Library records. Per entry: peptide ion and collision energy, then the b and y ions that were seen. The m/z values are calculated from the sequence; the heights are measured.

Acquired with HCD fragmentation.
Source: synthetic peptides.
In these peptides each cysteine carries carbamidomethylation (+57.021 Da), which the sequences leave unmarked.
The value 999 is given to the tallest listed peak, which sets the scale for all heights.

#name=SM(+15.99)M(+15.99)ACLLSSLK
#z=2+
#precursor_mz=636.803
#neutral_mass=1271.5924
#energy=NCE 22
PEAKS
147.113,180 "y1+"
235.075,769 "b2+"
260.197,110 "y2+"
347.229,240 "y3+"
382.110,310 "b3+"
434.261,679 "y4+"
453.147,270 "b4+"
519.770,240 "y9++"
547.345,280 "y5+"
593.287,300 "y10++"
613.178,120 "b5+"
660.429,210 "y6+"
726.262,120 "b6+"
820.460,480 "y7+"
839.346,220 "b7+"
891.497,509 "y8+"
926.378,70 "b8+"
1013.410,30 "b9+"
1038.532,999 "y9+"
1126.494,30 "b10+"
END

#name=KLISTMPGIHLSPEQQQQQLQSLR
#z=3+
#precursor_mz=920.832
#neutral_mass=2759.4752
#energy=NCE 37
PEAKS
175.119,360 "y1+"
242.186,213 "b2+"
288.203,82 "y2+"
355.270,213 "b3+"
375.235,295 "y3+"
442.302,49 "b4+"
503.294,279 "y4+"
539.807,213 "b10++"
596.350,49 "b11++"
616.378,229 "y5+"
674.391,197 "b6+"
741.887,66 "y12++"
744.436,328 "y6+"
828.465,82 "b8+"
872.495,344 "y7+"
910.474,164 "y15++"
941.549,377 "b9+"
1000.553,279 "y8+"
1044.053,213 "y18++"
1078.608,98 "b10+"
1109.573,66 "y19++"
1128.612,311 "y9+"
1129.602,131 "b20++"
1191.692,49 "b11+"
1256.671,197 "y10+"
1260.155,49 "y22++"
1278.724,49 "b12+"
1316.697,49 "y23++"
1385.713,98 "y11+"
1482.766,999 "y12+"
1569.798,639 "y13+"
1682.882,229 "y14+"
1819.941,115 "y15+"
END

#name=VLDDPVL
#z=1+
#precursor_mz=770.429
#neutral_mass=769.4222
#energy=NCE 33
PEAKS
213.160,300 "b2+"
231.170,120 "y2+"
328.187,90 "b3+"
328.223,999 "y3+"
443.214,310 "b4+"
540.266,350 "b5+"
558.277,10 "y5+"
639.335,160 "b6+"
END

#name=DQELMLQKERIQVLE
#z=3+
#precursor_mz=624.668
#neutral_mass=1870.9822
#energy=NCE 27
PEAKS
148.060,839 "y1+"
244.093,519 "b2+"
261.145,370 "y2+"
360.213,20 "y3+"
373.135,250 "b3+"
486.219,130 "b4+"
488.271,20 "y4+"
507.801,20 "y8++"
571.830,20 "y9++"
617.260,70 "b5+"
628.372,60 "y10++"
636.324,40 "b10++"
692.866,40 "b11++"
693.892,170 "y11++"
730.344,60 "b6+"
750.434,230 "y12++"
756.896,390 "b12++"
806.430,999 "b13++"
814.956,659 "y13++"
862.972,390 "b14++"
886.499,30 "y7+"
1014.594,20 "y8+"
1142.653,20 "y9+"
END

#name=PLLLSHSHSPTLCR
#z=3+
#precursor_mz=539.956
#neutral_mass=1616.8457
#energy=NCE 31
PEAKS
175.119,40 "y1+"
211.144,330 "b2+"
323.671,70 "y5++"
324.228,120 "b3+"
335.150,10 "y2+"
435.716,50 "y7++"
443.251,50 "b8++"
448.234,30 "y3+"
479.232,50 "y8++"
486.767,70 "b9++"
547.762,140 "y9++"
549.281,40 "y4+"
591.278,260 "y10++"
646.334,380 "y5+"
647.820,360 "y11++"
661.403,10 "b6+"
704.362,999 "y12++"
733.366,240 "y6+"
748.435,30 "b7+"
760.904,470 "y13++"
870.425,150 "y7+"
885.494,10 "b8+"
957.457,160 "y8+"
1094.516,30 "y9+"
1181.548,10 "y10+"
END

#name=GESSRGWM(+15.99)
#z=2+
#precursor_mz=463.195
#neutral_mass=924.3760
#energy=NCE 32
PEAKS
166.053,400 "y1+"
187.071,360 "b2+"
274.103,20 "b3+"
352.133,30 "y2+"
370.163,20 "y6++"
409.154,30 "y3+"
517.237,40 "b5+"
565.255,50 "y4+"
574.258,160 "b6+"
652.287,230 "y5+"
739.319,999 "y6+"
760.337,120 "b7+"
END

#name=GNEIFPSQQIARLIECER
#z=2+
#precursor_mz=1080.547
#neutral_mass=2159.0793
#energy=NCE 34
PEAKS
172.072,300 "b2+"
175.119,599 "y1+"
301.114,999 "b3+"
414.198,300 "b4+"
464.192,400 "y3+"
800.417,200 "y13++"
819.403,200 "y6+"
873.951,200 "y14++"
930.493,400 "y15++"
END

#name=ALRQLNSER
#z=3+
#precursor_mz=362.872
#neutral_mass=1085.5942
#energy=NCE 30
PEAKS
175.119,549 "y1+"
185.128,190 "b2+"
235.148,120 "b4++"
304.162,240 "y2+"
341.230,390 "b3+"
391.194,999 "y3+"
451.744,989 "y7++"
469.288,769 "b4+"
505.237,799 "y4+"
508.286,739 "y8++"
582.372,220 "b5+"
618.321,60 "y5+"
696.415,50 "b6+"
746.379,100 "y6+"
END

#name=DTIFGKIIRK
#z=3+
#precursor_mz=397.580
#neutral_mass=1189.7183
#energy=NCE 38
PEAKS
147.113,110 "y1+"
217.082,140 "b2+"
265.195,30 "y4++"
303.214,130 "y2+"
329.242,90 "y5++"
357.753,290 "y6++"
416.298,500 "y3+"
431.287,310 "y7++"
529.382,999 "y4+"
657.477,190 "y5+"
714.498,949 "y6+"
861.567,390 "y7+"
END

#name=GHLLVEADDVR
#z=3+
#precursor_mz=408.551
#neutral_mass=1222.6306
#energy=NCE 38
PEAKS
175.119,240 "y1+"
195.088,490 "b2+"
274.187,999 "y2+"
308.172,819 "b3+"
389.214,160 "y3+"
421.256,230 "b4+"
504.241,120 "y4+"
520.324,70 "b5+"
575.278,120 "y5+"
649.367,20 "b6+"
704.321,30 "y6+"
END

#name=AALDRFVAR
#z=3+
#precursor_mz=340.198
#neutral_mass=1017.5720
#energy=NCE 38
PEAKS
143.081,240 "b2+"
175.119,999 "y1+"
246.156,250 "y2+"
324.701,589 "y5++"
345.224,270 "y3+"
382.214,180 "y6++"
438.756,310 "y7++"
474.275,360 "y8++"
492.293,609 "y4+"
773.430,40 "b7+"
END

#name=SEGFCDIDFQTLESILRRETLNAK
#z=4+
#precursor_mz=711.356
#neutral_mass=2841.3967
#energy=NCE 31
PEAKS
147.113,60 "y1+"
217.082,679 "b2+"
218.150,20 "y2+"
274.103,380 "b3+"
421.172,40 "b4+"
546.325,10 "y5+"
548.653,10 "y14+++"
581.202,20 "b5+"
640.362,90 "y16+++"
650.888,80 "y11++"
678.704,180 "y17+++"
696.229,20 "b6+"
715.410,60 "y12++"
716.399,190 "y18+++"
754.741,240 "y19+++"
771.952,110 "y13++"
808.085,589 "y20+++"
822.476,360 "y14++"
831.468,20 "y7+"
857.107,50 "y21+++"
876.115,110 "y22+++"
886.505,270 "y15++"
924.340,10 "b8+"
960.039,490 "y16++"
1017.553,999 "y17++"
1074.095,360 "y18++"
1131.608,440 "y19++"
1211.623,260 "y20++"
END

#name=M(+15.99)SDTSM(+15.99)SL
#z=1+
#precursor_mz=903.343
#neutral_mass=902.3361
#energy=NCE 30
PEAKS
235.075,999 "b2+"
350.102,340 "b3+"
366.169,350 "y3+"
451.149,759 "b4+"
453.201,210 "y4+"
538.181,340 "b5+"
685.217,130 "b6+"
END